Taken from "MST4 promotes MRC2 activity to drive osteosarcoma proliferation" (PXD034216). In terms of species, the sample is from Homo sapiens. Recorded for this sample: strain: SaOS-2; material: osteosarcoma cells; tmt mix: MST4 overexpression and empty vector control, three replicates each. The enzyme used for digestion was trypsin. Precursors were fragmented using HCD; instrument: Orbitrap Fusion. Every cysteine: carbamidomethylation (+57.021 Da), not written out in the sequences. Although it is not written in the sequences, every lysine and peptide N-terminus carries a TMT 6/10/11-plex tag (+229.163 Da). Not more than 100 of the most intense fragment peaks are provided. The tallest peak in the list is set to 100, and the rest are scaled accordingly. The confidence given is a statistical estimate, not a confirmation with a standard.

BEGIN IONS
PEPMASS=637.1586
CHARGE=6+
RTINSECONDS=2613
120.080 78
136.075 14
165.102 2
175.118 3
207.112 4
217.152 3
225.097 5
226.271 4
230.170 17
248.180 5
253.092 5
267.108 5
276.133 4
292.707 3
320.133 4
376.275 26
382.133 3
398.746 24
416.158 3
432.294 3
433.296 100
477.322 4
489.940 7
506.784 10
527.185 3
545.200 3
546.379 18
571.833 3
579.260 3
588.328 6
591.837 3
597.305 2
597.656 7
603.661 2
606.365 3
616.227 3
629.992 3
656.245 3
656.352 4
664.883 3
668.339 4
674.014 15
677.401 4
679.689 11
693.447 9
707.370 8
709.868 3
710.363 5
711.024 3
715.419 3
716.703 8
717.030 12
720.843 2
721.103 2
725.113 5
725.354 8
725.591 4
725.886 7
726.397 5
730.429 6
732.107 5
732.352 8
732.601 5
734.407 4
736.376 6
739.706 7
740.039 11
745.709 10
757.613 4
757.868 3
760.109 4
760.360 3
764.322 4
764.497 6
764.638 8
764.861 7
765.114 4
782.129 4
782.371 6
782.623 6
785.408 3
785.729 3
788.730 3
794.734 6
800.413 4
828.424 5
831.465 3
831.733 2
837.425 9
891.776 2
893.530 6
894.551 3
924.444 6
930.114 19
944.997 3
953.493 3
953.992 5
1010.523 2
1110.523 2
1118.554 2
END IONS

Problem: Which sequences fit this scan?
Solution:
* VVRPDSELGERPPEDNQSFQYDHEAFLGK (0.99)

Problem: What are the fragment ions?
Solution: immonium F at 120.080; immonium Y at 136.075; y2^2 at 217.152; internal DH-28 at 225.097; cleaved tag at 230.170; internal DH at 253.092; internal HE at 267.108; internal FQ at 276.133; b3^2 at 292.707; y1 at 376.275; internal DHE at 382.133; b5^2 at 398.746; internal YDH at 416.158; y2 at 433.296; b11^3 at 489.940; b7^2 at 506.784; internal YDHE at 545.200; y3 at 546.379; b9^2 at 591.837; b14^3 at 597.656; b10^2 at 656.352; b16^3 at 674.014; y4 at 693.447; y10-18^2 at 709.868; y10-17^2 at 710.363; b17^3 at 716.703; b11^2 at 734.407; b18^3 at 745.709; b19^3 at 794.734; b13^2 at 831.465; b20^3 at 837.425; b21^3 at 891.776; y6 at 893.530; b22^3 at 930.114; b15^2 at 953.493; b15^2 isotope at 953.992; b16^2 at 1010.523